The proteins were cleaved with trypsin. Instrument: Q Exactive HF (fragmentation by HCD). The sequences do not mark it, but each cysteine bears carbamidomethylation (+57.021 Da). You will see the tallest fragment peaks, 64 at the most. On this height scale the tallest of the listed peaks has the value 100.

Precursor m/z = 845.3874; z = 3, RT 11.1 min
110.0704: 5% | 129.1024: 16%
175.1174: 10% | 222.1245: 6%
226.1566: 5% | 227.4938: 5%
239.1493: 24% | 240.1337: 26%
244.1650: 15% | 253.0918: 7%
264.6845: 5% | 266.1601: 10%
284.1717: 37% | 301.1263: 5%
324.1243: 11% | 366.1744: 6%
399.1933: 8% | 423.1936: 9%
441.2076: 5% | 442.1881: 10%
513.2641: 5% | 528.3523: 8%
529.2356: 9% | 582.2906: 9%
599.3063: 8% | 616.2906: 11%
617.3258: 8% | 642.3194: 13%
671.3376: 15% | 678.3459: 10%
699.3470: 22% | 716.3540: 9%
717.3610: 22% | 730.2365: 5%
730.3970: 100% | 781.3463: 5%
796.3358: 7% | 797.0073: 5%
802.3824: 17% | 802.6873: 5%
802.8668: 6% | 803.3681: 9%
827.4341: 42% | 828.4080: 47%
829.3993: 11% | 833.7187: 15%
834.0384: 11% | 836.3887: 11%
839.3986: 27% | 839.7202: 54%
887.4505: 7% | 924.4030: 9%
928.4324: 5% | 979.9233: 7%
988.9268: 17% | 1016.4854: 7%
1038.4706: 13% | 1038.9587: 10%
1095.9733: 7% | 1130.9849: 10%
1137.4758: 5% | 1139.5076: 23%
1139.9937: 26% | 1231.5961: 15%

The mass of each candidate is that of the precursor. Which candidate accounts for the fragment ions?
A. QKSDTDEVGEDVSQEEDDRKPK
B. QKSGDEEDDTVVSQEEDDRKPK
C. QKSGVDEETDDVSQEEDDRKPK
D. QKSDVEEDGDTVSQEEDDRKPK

It is D, QKSDVEEDGDTVSQEEDDRKPK. The b and y ion matches total 10 for A, 9 for B, 9 for C and 14 for D.

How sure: 0.99
Ion assignments: 129.1024 is y1-H2O | 239.1493 is b2-H2O | 240.1337 is b2-NH3 | 244.1650 is y2 | 264.6845 is y4(2+) | 441.2076 is b4-H2O | 442.1881 is b4-NH3 | 528.3523 is y4 | 616.2906 is y10(2+) | 716.3540 is y12(2+) | 802.3824 is y14(2+) | 839.3986 is p-H2O(3+) | 839.7202 is p-NH3(3+) | 887.4505 is y7 | 924.4030 is y16(2+) | 979.9233 is y17-H2O(2+) | 988.9268 is y17(2+) | 1016.4854 is y8 | 1038.4706 is y18(2+) | 1095.9733 is y19(2+) | 1130.9849 is y20-NH3(2+) | 1137.4758 is b20-NH3(2+) | 1139.5076 is y20(2+) | 1231.5961 is y10